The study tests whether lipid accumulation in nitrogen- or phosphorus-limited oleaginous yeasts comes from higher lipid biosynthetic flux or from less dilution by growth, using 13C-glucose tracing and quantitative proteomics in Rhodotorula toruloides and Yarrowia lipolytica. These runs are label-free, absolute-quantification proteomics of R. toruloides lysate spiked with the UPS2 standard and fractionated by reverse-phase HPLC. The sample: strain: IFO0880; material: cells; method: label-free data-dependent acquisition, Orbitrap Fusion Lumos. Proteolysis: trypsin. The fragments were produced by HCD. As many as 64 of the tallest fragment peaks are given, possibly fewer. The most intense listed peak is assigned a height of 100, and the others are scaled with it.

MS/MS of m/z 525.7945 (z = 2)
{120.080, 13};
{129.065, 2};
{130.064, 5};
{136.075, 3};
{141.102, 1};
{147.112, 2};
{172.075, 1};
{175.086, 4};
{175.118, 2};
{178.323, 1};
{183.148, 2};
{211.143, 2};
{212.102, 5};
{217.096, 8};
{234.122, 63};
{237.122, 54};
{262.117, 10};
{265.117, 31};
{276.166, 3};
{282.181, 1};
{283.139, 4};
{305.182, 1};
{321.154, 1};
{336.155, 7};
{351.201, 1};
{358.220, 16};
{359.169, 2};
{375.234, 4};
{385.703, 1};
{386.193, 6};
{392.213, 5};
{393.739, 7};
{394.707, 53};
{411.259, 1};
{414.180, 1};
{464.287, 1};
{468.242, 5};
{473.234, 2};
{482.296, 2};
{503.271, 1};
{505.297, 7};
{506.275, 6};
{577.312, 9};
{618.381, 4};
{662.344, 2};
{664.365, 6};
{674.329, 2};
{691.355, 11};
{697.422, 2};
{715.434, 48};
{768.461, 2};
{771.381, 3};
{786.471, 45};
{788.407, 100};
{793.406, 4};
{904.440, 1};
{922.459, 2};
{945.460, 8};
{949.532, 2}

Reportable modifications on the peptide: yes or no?
Modifications to report: none.

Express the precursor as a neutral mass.
1049.574 Da, which is the difference m/z − 1.00728 multiplied by 2.

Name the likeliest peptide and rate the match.
* TYAPIISASK | confident, 99%

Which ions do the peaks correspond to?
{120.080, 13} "unassigned";
{129.065, 2} "unassigned";
{130.064, 5} "unassigned";
{136.075, 3} "imm Y";
{141.102, 1} "unassigned";
{147.112, 2} "y1";
{172.075, 1} "unassigned";
{175.086, 4} "unassigned";
{175.118, 2} "unassigned";
{178.323, 1} "unassigned";
{183.148, 2} "unassigned";
{211.143, 2} "unassigned";
{212.102, 5} "unassigned";
{217.096, 8} "unassigned";
{234.122, 63} "unassigned";
{237.122, 54} "a2";
{262.117, 10} "unassigned";
{265.117, 31} "b2";
{276.166, 3} "unassigned";
{282.181, 1} "API internal";
{283.139, 4} "unassigned";
{305.182, 1} "y3";
{321.154, 1} "unassigned";
{336.155, 7} "b3";
{351.201, 1} "unassigned";
{358.220, 16} "y7++";
{359.169, 2} "unassigned";
{375.234, 4} "unassigned";
{385.703, 1} "unassigned";
{386.193, 6} "unassigned";
{392.213, 5} "y4";
{393.739, 7} "y8++";
{394.707, 53} "unassigned";
{411.259, 1} "PIIS internal";
{414.180, 1} "unassigned";
{464.287, 1} "unassigned";
{468.242, 5} "unassigned";
{473.234, 2} "unassigned";
{482.296, 2} "PIISA internal";
{503.271, 1} "unassigned";
{505.297, 7} "y5";
{506.275, 6} "unassigned";
{577.312, 9} "unassigned";
{618.381, 4} "y6";
{662.344, 2} "unassigned";
{664.365, 6} "unassigned";
{674.329, 2} "unassigned";
{691.355, 11} "unassigned";
{697.422, 2} "y7-H2O";
{715.434, 48} "y7";
{768.461, 2} "y8-H2O";
{771.381, 3} "unassigned";
{786.471, 45} "y8";
{788.407, 100} "unassigned";
{793.406, 4} "unassigned";
{904.440, 1} "unassigned";
{922.459, 2} "unassigned";
{945.460, 8} "unassigned";
{949.532, 2} "y9"

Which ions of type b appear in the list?
b2 and b3.

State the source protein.
Tubulin alpha chain (FGENESH: predicted gene_11.138, A0A0K3CRK8, Rhodotorula toruloides), residues 272 to 281 (other genes whose proteins hold it: 2).

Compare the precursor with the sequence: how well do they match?
Calculated m/z: 525.7951; error: -1.2 ppm.